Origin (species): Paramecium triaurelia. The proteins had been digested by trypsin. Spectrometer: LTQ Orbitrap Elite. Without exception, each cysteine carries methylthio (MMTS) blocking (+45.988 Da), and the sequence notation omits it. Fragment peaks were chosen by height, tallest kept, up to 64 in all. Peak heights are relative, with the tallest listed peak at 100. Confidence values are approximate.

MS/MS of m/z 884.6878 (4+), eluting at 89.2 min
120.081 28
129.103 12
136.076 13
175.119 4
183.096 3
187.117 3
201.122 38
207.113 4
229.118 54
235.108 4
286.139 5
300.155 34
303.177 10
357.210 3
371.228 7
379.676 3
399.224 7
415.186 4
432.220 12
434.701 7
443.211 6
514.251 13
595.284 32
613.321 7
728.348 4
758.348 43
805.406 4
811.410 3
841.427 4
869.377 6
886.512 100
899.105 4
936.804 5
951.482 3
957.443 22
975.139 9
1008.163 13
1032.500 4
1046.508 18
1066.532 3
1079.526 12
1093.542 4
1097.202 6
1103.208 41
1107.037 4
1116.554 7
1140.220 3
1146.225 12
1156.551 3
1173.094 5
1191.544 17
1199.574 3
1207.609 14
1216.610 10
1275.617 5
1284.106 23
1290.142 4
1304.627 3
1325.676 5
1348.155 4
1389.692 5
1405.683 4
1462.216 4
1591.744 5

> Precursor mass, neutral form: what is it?
The expression (m/z − 1.00728) × 4 evaluates to 3534.722 Da.

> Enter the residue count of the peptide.
Peptide length = 31 residues.

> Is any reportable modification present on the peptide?
Yes, record deamidation on N7.

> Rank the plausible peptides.
VEAVDVN[+0.9840]LKPASTFTNEKGETISFAQYYEQR
Conf.: 98%

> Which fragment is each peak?
b2+ = 229.118; y5+ = 758.348; y29+++ = 1103.208; a2+ = 201.122; b3+ = 300.155; y4+ = 595.284; immonium F = 120.081; y22++ = 1284.106; y7+ = 957.443; y27+++ = 1046.508; y9+ = 1191.544; b12-NH3+ = 1207.609; b5+ = 514.251; immonium Y = 136.076; y26+++ = 1008.163; y28+++ = 1079.526; y3+ = 432.220; y30+++ = 1146.225; y2+ = 303.177; b23++ = 1216.610; y25+++ = 975.139; b6+ = 613.321; b4+ = 399.224; b21++ = 1116.554; a4+ = 371.228; y6-H2O++ = 434.701; y6-NH3+ = 869.377; internal DVN[+0.9840]L = 443.211; b22++ = 1173.094; y24+++ = 936.804; internal AVD = 286.139; b26++ = 1389.692; y13+ = 1591.744; y1+ = 175.119; y11+ = 1405.683; internal SF-CO = 207.113; internal SF = 235.108; y23++ = 1348.155; internal EAVD = 415.186; b7+ = 728.348; y23+++ = 899.105; b8+ = 841.427; y25++ = 1462.216; b24++ = 1290.142; y5++ = 379.676; y10+ = 1304.627; y19++ = 1156.551; b23+++ = 811.410